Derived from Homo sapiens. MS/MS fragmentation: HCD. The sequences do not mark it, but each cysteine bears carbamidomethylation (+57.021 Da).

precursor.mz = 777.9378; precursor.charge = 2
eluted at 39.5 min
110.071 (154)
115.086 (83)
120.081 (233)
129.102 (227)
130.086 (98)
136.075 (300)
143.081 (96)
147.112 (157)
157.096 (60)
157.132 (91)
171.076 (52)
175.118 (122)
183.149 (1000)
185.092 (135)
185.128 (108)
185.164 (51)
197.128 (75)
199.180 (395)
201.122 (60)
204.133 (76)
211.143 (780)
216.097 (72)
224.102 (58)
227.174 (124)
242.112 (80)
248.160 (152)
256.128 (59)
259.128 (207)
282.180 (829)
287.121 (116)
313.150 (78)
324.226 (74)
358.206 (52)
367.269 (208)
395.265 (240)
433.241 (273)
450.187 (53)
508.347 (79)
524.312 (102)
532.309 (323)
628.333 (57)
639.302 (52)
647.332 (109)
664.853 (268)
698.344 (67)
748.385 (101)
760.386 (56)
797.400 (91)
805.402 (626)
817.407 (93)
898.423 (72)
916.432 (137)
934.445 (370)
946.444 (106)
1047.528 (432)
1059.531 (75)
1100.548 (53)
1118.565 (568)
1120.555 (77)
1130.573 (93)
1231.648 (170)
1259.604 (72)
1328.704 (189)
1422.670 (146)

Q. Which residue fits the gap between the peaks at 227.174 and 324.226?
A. Taking the difference yields 97.052, in agreement with proline (P), residue mass 97.053.

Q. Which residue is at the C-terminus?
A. It is lysine (K).

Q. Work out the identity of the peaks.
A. int IP-CO at 183.149; int PLA at 282.180; int IP at 211.143; y8 at 805.402; y11 at 1118.565; y10 at 1047.528; a2 at 199.180; y9 at 934.445; y5 at 532.309; y4 at 433.241; y13++ at 664.853; int IPLA at 395.265; y1-H2O at 129.102; y13 at 1328.704; y12 at 1231.648; y1 at 147.112; y2 at 248.160; y9-H2O at 916.432; b2 at 227.174; y6 at 647.332; int LA at 185.128; y7 at 748.385; y1-NH3 at 130.086; int LA-CO at 157.132; b5 at 508.347; b3 at 324.226; int VG at 157.096; y11-H2O at 1100.548; y3-H2O at 358.206

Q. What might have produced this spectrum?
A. LIPLALEGTDVGQTK - firm, 99%